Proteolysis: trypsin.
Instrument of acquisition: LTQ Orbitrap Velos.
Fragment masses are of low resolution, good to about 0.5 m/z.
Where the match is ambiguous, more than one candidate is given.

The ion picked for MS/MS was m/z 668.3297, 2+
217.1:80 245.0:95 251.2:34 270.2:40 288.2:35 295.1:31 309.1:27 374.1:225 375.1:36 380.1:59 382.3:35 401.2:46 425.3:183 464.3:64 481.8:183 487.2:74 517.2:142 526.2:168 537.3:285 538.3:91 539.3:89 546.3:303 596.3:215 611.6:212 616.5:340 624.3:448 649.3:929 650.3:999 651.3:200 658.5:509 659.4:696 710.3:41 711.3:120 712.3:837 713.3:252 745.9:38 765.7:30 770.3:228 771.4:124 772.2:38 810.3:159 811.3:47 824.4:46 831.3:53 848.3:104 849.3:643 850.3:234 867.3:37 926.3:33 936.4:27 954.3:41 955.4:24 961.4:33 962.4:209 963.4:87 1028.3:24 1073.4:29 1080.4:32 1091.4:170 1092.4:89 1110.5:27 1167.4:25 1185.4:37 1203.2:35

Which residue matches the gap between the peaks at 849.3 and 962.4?
Taking the difference yields 113.1, in agreement with leucine or isoleucine (L/I), residue mass 113.1.

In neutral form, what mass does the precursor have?
It comes to 1334.645 Da, via (m/z − 1.00728) × 2.

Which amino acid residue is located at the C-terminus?
K = lysine.

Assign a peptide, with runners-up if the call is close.
LMELHGEGSSSGK(+4)
Match probability: 99%

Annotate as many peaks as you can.
m/z 712.3: y8
m/z 659.4: prec-H2O^2
m/z 849.3: y9
m/z 624.3: b5
m/z 546.3: y11^2
m/z 537.3: y11-H2O^2
m/z 713.3: y8 13C
m/z 850.3: y9 13C
m/z 374.1: b3
m/z 596.3: a5
m/z 611.6: y12^2
m/z 962.4: y10
m/z 425.3: y9^2 or b8-H2O^2
m/z 481.8: y10^2
m/z 1091.4: y11
m/z 526.2: y6
m/z 810.3: b7
m/z 245.0: b2
m/z 1092.4: y11 13C
m/z 963.4: y10 13C
m/z 217.1: a2
m/z 487.2: b4
m/z 831.3: y9-H2O
m/z 811.3: b7 13C
m/z 954.3: b9
m/z 867.3: b8
m/z 1185.4: b12
m/z 375.1: b3 13C
m/z 382.3: y4
m/z 926.3: a9
m/z 295.1: y3
m/z 1073.4: y11-H2O
m/z 936.4: b9-H2O
m/z 1110.5: b11-H2O
m/z 1167.4: b12-H2O
m/z 955.4: b9 13C

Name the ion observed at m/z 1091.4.
You are looking at y11 at m/z 1091.4, which corresponds to the last 11 residues (ELHGEGSSSGK), charge 1+.

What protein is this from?
Small ribosomal subunit protein eS1 (RPS3A, P61247), residues 228 to 240.

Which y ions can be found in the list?
y3, y4, y6, y8, y9, y10, y11 and y12.

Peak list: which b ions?
b2, b3, b4, b5, b7, b8, b9 and b12.